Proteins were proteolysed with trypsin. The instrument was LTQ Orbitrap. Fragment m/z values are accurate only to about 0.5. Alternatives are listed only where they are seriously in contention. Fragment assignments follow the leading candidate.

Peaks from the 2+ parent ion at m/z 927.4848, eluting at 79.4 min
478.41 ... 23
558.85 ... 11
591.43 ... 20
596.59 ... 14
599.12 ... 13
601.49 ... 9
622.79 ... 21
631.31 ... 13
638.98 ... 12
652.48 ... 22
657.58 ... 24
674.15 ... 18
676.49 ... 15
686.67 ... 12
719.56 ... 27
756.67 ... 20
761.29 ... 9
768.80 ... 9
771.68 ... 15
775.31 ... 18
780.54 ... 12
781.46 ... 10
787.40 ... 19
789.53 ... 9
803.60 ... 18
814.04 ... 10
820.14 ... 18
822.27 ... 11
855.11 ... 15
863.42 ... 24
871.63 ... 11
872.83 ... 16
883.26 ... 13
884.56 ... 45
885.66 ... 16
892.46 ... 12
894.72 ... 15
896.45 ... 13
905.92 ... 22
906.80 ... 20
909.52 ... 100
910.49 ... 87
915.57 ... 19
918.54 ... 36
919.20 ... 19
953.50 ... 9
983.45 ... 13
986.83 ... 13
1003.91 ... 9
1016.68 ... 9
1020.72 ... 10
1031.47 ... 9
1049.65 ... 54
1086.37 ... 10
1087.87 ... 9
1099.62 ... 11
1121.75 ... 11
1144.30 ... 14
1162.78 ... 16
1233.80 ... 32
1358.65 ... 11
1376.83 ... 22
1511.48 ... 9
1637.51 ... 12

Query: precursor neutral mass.
1852.955 Da; that is (m/z − 1.00728) times 2.

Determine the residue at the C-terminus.
Lysine (K).

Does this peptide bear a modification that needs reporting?
No, none to report.

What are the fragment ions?
478.41 y4, 591.43 y5, 719.56 y6, 787.40 b7-H2O, 915.57 b8-H2O, 918.54 precursor-H2O(2+), 1049.65 y9, 1162.78 y10, 1233.80 y11, 1358.65 b12-H2O, 1376.83 b12

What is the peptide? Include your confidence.
EQFSEALQTTQIFLAK
Confidence in the match: almost certain
Competing matches: none found